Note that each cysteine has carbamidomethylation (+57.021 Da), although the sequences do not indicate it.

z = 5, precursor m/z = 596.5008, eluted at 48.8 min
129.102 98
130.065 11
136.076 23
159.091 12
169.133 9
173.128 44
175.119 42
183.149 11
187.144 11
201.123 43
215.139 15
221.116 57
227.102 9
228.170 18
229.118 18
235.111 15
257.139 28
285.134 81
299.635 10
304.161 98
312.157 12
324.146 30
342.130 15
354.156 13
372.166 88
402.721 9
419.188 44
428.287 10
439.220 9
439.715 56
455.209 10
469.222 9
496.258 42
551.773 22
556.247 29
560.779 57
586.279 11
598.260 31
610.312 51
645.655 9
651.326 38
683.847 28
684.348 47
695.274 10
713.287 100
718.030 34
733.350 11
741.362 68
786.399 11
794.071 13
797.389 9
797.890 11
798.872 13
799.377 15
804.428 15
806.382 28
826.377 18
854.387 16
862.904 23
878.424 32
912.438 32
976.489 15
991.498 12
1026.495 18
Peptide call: HFSPEDLTVKVQDDFVEIHGKHN(deam)ER selected as M+1
Match confidence: 90%
Elemental formula: C131H197N37O43 | Calculated mass: 2976.4366 Da | Intensity explained: 82% | Backbone bonds with an ion: 21 of 24 | Source protein: Alpha-crystallin A chain (CRYAA, P02489) | Protein positions: 79-103 | Species: Homo sapiens | Measured neutral mass: 2977.468 Da (M+1 peak)
Peak assignments: 173.128 (TV-28 internal); 175.119 (y1); 187.144 (LT-28 internal); 201.123 (TV internal); 215.139 (LT internal); 227.102 (PE internal); 228.170 (VK internal); 229.118 (DL internal); 235.111 (b4(2+)); 257.139 (a2); 285.134 (b2); 299.635 (b5(2+)); 304.161 (y2); 342.130 (PED internal); 354.156 (b3-18); 372.166 (b3); 419.188 (y3); 428.287 (TVKV internal); 439.715 (y7(2+)); 455.209 (b8-18(2+)); 469.222 (b4); 496.258 (y8(2+)); 551.773 (y9-18(2+)); 556.247 (y4); 560.779 (y9(2+)); 598.260 (b5); 610.312 (y10(2+)); 651.326 (y16(3+)); 683.847 (y11(2+)); 684.348 (y5); 695.274 (b6-18); 713.287 (b6); 718.030 (y18(3+)); 741.362 (y6); 794.071 (y20(3+)); 797.389 (b14-18(2+)); 797.890 (b14-18(2+) 13C); 798.872 (y13(2+)); 799.377 (y13(2+) 13C); 806.382 (b14(2+)); 826.377 (b7); 854.387 (y14-17(2+)); 862.904 (y14(2+)); 878.424 (y7); 912.438 (y15(2+)); 976.489 (y16(2+)); 991.498 (y8); 1026.495 (b9)

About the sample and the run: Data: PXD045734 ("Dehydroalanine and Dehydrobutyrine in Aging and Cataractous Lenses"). The sample was prepared from Homo sapiens. Conditions of this sample: material: lens fiber cells; extract: urea-insoluble fraction; lens region: cortex. Enzyme: trypsin. Mass spectrometer: Q Exactive. Fragmentation method: HCD.